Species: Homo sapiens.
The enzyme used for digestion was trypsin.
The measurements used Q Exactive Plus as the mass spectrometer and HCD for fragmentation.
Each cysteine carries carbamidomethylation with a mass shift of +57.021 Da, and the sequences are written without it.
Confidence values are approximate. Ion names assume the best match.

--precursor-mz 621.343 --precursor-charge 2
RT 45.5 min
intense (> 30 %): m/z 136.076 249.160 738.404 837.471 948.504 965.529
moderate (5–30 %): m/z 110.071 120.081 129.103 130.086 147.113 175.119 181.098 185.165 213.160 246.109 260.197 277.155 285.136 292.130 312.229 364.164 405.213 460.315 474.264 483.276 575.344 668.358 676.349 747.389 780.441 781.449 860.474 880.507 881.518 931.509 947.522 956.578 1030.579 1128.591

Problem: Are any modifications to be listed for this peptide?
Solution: Negative.

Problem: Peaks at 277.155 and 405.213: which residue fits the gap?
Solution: Subtraction gives 128.058, which matches the residue mass of glutamine (Q) (128.059).

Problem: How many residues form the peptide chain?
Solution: Residue count: 10.

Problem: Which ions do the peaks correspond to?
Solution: 147.113 y1 +K; 260.197 y2 +L; 460.315 y4 +SI; 575.344 y5 +D; 738.404 y6 +Y; 837.471 y7 +V; 965.529 y8 +Q; 1128.591 y9 +Y; 277.155 b2 +IY; 405.213 b3 +Q; 129.103 y1-H2O; 130.086 y1-NH3; 947.522 y8-H2O; 948.504 y8-NH3; 474.264 y8-H2O(2+); 249.160 a2; 292.130 internal YQ; 136.076 imm Y

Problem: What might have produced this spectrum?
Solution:
  IYQVYDSILK: 99%

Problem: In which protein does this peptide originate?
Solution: AP-2 complex subunit beta (AP2B1, P63010), residues 927 to 936.